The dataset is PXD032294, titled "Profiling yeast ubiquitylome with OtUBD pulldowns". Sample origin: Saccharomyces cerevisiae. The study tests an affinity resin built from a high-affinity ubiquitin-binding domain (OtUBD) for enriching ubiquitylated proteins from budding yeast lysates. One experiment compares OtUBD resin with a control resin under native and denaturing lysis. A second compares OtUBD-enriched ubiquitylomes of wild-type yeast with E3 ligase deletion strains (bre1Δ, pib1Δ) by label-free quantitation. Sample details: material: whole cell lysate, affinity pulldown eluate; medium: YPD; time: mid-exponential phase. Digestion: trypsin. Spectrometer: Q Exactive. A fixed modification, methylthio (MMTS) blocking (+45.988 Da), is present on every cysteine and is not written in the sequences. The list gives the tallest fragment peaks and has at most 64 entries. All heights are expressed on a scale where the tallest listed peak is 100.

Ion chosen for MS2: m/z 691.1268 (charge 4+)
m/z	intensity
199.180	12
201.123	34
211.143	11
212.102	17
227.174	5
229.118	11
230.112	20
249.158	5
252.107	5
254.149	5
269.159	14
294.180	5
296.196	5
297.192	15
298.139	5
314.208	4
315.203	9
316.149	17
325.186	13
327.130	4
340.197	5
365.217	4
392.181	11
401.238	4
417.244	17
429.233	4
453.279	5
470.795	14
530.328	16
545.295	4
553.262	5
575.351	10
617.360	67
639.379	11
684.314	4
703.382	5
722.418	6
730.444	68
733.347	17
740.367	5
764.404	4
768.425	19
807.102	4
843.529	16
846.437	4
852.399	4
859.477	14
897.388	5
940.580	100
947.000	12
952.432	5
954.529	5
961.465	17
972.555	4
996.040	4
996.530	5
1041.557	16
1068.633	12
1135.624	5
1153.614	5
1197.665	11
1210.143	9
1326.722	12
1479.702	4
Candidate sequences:
1) AASILSDIVHNWKEEQPLLSLIER - 0.99
Error: -1.1 ppm; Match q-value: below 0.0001; Protein: Proteasome activator BLM10 (BLM10, P43583); Position in protein: 2010-2033; Species: Saccharomyces cerevisiae; Measured neutral mass: 2760.478 Da; Order taken from the database: A1-S3, S6-I8, V9-K13, I22-R24
Peak identities: 199.180 = internal IL-CO, 201.123 = internal SI, 211.143 = internal PL, 212.102 = b3-H2O, 227.174 = internal IL, 229.118 = internal DI, 230.112 = b3, 252.107 = internal HN, 296.196 = internal SIL-H2O, 298.139 = internal LSD-H2O, 314.208 = internal SIL, 316.149 = internal LSD, 325.186 = b4-H2O, 401.238 = internal SILS, 417.244 = y3, 429.233 = internal ILSD, 470.795 = y8++, 530.328 = y4, 617.360 = y5, 730.444 = y6, 807.102 = y20+++, 843.529 = y7, 940.580 = y8, 996.040 = y16++, 1068.633 = y9, 1153.614 = y19++, 1197.665 = y10, 1210.143 = y20++, 1326.722 = y11